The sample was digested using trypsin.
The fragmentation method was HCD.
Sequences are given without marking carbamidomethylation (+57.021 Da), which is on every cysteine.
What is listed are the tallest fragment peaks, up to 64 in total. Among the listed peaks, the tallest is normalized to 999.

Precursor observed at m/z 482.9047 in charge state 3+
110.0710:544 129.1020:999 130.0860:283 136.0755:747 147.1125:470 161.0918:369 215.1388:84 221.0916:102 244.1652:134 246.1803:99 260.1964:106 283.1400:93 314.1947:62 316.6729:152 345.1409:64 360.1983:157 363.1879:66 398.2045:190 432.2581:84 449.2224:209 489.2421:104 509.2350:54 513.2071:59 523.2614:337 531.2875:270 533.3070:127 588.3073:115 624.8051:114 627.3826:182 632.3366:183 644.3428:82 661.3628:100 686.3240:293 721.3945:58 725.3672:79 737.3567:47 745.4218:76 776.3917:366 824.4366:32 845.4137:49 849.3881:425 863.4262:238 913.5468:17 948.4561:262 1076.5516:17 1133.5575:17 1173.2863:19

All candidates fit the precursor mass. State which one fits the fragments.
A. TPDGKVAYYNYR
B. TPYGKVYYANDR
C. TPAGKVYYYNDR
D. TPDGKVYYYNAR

Selected: D, TPDGKVYYYNAR.

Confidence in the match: 0.99
Assignments: 136.0755 is imm Y; 360.1983 is y3; 398.2045 is internal-PDGK; 449.2224 is y11^3+; 523.2614 is y4; 624.8051 is y10^2+; 686.3240 is y5; 849.3881 is y6; 948.4561 is y7; 1076.5516 is y8